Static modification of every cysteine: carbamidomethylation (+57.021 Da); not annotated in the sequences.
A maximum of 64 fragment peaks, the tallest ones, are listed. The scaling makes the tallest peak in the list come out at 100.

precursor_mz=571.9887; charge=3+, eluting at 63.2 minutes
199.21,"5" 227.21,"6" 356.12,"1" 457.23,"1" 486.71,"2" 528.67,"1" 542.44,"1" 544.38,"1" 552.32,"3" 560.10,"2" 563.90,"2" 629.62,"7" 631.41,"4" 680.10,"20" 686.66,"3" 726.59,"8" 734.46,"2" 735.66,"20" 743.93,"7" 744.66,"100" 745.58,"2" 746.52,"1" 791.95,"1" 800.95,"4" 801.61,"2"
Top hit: LLETLGDVEIAELHR[Label:13C(6)]
ID confidence: 99%
Mods: a heavy SILAC label on R15 | Elemental formula: C69[13C]6H126N20O25 | Monoisotopic mass: 1712.9404 Da | Explained intensity: 84% | Cleavages seen: 6 of 14 | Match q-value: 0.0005 | Protein match: Platelet-derived growth factor receptor beta (Pdgfrb, P05622) | Position in protein: 317-331 | Measured neutral mass: 1712.944 Da
Fragment matches: 744.66 (y13++ or y6+) | 680.10 (y12++) | 735.66 (y13-H2O++) | 629.62 (y11++) | 227.21 (b2+) | 199.21 (a2+) | 800.95 (y14++) | 631.41 (y5+) | 552.32 (b5-H2O+) | 563.90 (y10-H2O++) | 486.71 (y8++)

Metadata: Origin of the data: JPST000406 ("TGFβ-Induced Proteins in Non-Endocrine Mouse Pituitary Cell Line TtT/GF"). The sample under study is from Mus musculus. Cleavage enzyme: trypsin. Run on LTQ Orbitrap. Fragment masses are of low resolution, good to about 0.5 m/z.